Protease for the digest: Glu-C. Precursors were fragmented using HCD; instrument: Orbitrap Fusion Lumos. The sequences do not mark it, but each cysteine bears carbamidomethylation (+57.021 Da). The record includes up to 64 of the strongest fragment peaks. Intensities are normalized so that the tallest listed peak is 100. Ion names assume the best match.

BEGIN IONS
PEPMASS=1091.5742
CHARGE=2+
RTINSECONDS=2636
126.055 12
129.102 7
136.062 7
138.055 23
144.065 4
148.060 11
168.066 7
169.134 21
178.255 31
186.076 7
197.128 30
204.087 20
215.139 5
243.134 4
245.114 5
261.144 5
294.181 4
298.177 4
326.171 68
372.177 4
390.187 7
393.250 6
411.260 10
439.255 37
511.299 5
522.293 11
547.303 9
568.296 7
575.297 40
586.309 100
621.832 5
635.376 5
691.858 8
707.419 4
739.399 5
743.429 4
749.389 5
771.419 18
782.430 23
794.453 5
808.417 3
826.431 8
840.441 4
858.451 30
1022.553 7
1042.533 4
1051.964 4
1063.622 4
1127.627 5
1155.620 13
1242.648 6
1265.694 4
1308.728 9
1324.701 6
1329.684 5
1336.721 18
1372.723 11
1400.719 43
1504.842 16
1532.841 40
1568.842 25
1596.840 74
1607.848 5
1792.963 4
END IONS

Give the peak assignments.
148.060 is y_1 +E, 261.144 is y_2 +I, 390.187 is y_3 +E, 586.309 is y_5 +PV, 782.430 is y_7 +PV, 1324.701 is y_13, 1607.848 is y_16 +PVS, 575.297 is b_5, 771.419 is b_7 +PV, 858.451 is b_8 +S, 1042.533 is b_10 +PS, 1155.620 is b_11 +I, 1242.648 is b_12 +S, 621.832 is b_12^2, 1329.684 is b_13 +S, 1400.719 is b_14 +A, 749.389 is b_15^2 +P, 1596.840 is b_16 +V, 1792.963 is b_18 +PV, 243.134 is y_2-H2O, 372.177 is y_3-H2O, 568.296 is y_5-H2O, 511.299 is b_5-CH4SO, 707.419 is b_7-CH4SO, 794.453 is b_8-CH4SO, 840.441 is b_8-H2O, 1336.721 is b_14-CH4SO, 691.858 is b_14-H2O^2, 1532.841 is b_16-CH4SO, 547.303 is a_5, 1127.627 is a_11, 1372.723 is a_14, 1568.842 is a_16, 169.134 is internal-PV-CO, 197.128 is internal-PV, 294.181 is internal-PVP, 298.177 is internal-PSI, 326.171 is internal-PVE, 393.250 is internal-PVPV, 439.255 is internal-PVEI, 522.293 is internal-PVPVE, 635.376 is internal-PVPVEI

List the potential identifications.
M(ox)RSALPVSPSISSAPVPVEIE
Confidence: secure

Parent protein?
Band 4.1-like protein 5 (EPB41L5, Q9HCM4), residues 411 to 431.